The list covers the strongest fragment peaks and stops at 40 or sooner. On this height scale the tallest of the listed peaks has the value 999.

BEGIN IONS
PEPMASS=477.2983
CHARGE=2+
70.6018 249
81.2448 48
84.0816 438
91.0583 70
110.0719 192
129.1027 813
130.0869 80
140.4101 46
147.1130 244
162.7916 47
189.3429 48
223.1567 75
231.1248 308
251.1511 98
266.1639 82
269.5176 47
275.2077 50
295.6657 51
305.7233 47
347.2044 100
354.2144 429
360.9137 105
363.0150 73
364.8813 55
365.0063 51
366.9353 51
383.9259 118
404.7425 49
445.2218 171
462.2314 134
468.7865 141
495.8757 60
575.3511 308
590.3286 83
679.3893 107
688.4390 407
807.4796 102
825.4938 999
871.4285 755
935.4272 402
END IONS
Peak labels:
* 84.0816 = immonium K-NH3
* 110.0719 = immonium H
* 129.1027 = y(1)-H2O
* 130.0869 = y(1)-NH3
* 147.1130 = y(1)
* 266.1639 = b(2)
* 275.2077 = y(2)
* 468.7865 = precursor-NH3 2+
* 575.3511 = y(6)
* 679.3893 = b(7)
* 688.4390 = y(7)
* 807.4796 = b(8)
* 825.4938 = y(8)
Call: KHITAGAKK (0.99)
Mods: none | Elemental formula: C42H76N14O11 | Calculated monoisotopic mass: 952.5818 Da | Precursor error: +0.3 ppm | Share of listed intensity explained: 51% | Bond coverage: 5 of 8 | Residues whose order the peaks leave open: T4-A7

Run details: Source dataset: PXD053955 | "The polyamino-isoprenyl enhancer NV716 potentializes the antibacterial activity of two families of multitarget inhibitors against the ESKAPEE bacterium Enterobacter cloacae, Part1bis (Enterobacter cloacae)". The sample is from Enterobacter cloacae. Conditions of this sample: strain: ATCC 23355; material: cell lysate; extract: streptavidin enrichment of click-labelled proteins. Protease for the digest: trypsin. The measurements were made on Q Exactive Plus. Charge deconvolution was applied to those fragments whose charge was readable.